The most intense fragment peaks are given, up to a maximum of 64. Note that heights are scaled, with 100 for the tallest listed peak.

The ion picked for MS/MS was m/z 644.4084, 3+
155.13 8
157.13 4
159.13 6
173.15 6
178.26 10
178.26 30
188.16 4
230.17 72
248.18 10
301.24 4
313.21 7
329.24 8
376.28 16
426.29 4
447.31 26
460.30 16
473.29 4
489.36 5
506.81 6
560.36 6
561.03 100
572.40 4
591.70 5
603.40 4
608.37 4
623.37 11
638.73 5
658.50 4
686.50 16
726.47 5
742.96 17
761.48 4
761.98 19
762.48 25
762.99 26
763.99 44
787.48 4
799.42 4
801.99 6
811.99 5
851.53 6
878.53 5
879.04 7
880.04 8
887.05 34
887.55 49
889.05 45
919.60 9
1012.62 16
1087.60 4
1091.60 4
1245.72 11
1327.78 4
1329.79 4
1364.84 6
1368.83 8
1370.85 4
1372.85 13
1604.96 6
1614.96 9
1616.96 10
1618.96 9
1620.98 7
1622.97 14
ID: (+229.16)-VK(+229.16)PNDK(+229.16)DAK(+229.16)
Probability: 99%
Mass error: +0.6 ppm
Explained intensity: 29%
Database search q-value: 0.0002
Residues the ladder does not order: P3-D5, K6-D7
Peaks accounted for: 230.17 is whole tag | 301.24 is a1 | 329.24 is b1 | 376.28 is y1 | 447.31 is y2 | 460.30 is y4²⁺ | 506.81 is b5²⁺ | 623.37 is y7²⁺ | 638.73 is precursor-NH3³⁺ | 658.50 is a2 | 686.50 is b2 | 742.96 is b7²⁺ | 799.42 is internal PNDK(+229.16)D | 801.99 is y8²⁺ | 919.60 is y4 | 1012.62 is b5 | 1245.72 is y7

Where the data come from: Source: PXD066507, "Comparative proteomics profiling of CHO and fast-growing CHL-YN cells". The analysed material came from Cricetulus griseus. Experimental condition: tmt channels: CHO-K1-IgG cells, CHL-YN-IgG cells, lung tissue (triplicates); fraction: 24. Digestion enzyme: trypsin. Fragmentation by HCD; spectra measured on Orbitrap Fusion Lumos.